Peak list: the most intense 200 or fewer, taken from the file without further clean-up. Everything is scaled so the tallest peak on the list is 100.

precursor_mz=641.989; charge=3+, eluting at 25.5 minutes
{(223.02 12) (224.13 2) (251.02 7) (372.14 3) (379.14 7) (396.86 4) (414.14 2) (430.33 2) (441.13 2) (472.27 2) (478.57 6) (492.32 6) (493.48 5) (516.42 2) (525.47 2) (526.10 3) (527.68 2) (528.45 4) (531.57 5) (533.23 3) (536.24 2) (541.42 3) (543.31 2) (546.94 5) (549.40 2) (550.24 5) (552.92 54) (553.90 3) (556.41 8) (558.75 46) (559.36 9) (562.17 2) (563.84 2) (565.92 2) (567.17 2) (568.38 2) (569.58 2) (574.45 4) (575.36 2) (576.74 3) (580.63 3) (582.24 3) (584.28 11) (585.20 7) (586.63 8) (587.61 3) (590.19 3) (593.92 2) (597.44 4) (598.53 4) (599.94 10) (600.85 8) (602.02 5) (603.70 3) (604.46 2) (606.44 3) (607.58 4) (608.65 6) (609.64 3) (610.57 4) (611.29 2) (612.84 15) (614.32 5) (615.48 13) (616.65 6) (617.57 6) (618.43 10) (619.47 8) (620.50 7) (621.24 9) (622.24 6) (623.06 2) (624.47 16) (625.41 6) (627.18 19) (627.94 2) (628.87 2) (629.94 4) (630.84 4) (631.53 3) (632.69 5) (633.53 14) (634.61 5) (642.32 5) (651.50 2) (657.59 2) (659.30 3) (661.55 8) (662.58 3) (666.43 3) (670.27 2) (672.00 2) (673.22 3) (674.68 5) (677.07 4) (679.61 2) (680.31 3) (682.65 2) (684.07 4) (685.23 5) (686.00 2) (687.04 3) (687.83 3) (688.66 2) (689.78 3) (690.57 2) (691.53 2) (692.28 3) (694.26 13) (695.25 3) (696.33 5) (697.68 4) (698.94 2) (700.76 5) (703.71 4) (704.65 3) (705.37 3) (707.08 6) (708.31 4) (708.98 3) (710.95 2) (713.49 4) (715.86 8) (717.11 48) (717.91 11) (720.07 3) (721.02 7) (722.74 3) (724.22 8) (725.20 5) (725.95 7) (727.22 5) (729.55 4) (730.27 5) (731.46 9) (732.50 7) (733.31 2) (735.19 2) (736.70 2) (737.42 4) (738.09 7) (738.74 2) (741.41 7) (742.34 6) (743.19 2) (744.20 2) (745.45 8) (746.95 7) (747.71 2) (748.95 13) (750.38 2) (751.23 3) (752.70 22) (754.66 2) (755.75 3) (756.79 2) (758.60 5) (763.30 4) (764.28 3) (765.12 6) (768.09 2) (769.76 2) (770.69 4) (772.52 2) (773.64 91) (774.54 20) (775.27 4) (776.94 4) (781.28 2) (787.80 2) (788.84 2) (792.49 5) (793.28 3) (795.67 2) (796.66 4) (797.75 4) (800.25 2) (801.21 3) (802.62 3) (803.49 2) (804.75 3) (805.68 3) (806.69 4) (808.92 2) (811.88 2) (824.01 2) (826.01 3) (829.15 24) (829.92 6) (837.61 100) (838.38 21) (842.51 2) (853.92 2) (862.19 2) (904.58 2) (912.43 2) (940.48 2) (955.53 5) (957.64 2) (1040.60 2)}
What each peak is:
- y7, 792.49
- y8, 955.53
- y10^2+, 556.41
- y11^2+, 599.94
- y13^2+, 717.11
- y14^2+, 773.64
- y15^2+, 837.61
- y15^3+, 558.75
- b3, 379.14
- b4, 492.32
- b5-H2O, 621.24
- a2, 223.02
Rank 1: SYQLM[+15.9949]SSGVYSFKVSPK
Estimated confidence: almost certain
Other contenders: -
Modified residues: oxidation on M5 | Chemical formula: C87H134N20O27S | Calculated monoisotopic mass: 1922.9448 Da | Bonds covered: 7 of 16 | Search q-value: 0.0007 | Species: Mesomycoplasma hyopneumoniae | Order not shown by the fragments: S1-Y2, M5-S6, G8-V9, S11-K17

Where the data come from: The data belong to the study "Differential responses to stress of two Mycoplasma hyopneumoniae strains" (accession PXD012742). Species listed for the study: Mesomycoplasma hyopneumoniae J and Mesomycoplasma hyopneumoniae 7448. Sample details: strain: 7448; treatment: control (no stress). Digestion: trypsin. Instrument = LTQ Orbitrap Elite; fragmentation = CID. Fragments were measured at unit resolution, so match them within 0.5 m/z.